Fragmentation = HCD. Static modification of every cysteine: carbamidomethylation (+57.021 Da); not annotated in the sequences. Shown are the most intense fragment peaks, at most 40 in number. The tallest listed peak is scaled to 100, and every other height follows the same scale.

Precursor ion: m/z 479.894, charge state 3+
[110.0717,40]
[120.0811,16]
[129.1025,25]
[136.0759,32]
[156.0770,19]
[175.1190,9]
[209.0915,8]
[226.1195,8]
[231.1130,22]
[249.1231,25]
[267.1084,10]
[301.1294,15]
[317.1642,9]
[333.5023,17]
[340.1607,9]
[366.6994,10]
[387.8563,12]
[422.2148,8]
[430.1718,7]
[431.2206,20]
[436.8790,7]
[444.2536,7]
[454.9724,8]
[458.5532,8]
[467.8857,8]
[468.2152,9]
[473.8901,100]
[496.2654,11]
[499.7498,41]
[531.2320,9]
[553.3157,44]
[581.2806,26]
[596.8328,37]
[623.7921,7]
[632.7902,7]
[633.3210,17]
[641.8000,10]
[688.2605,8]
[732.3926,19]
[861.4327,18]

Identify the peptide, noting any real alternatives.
{"EFYHEVHRPSH": 0.99}

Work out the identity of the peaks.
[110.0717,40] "imm H"
[120.0811,16] "imm F"
[129.1025,25] "unassigned"
[136.0759,32] "imm Y"
[156.0770,19] "y1"
[175.1190,9] "unassigned"
[209.0915,8] "unassigned"
[226.1195,8] "unassigned"
[231.1130,22] "unassigned"
[249.1231,25] "a2"
[267.1084,10] "int(HE)"
[301.1294,15] "int(YH)"
[317.1642,9] "y5²⁺"
[333.5023,17] "y8³⁺"
[340.1607,9] "y3"
[366.6994,10] "y6²⁺"
[387.8563,12] "y9³⁺"
[422.2148,8] "y7-H2O²⁺"
[430.1718,7] "int(YHE)"
[431.2206,20] "y7²⁺"
[436.8790,7] "y10³⁺"
[444.2536,7] "unassigned"
[454.9724,8] "unassigned"
[458.5532,8] "unassigned"
[467.8857,8] "unassigned"
[468.2152,9] "unassigned"
[473.8901,100] "precursor-H2O³⁺"
[496.2654,11] "y4"
[499.7498,41] "y8²⁺"
[531.2320,9] "unassigned"
[553.3157,44] "unassigned"
[581.2806,26] "y9²⁺"
[596.8328,37] "unassigned"
[623.7921,7] "unassigned"
[632.7902,7] "b10-H2O²⁺"
[633.3210,17] "y5"
[641.8000,10] "b10²⁺"
[688.2605,8] "unassigned"
[732.3926,19] "y6"
[861.4327,18] "y7"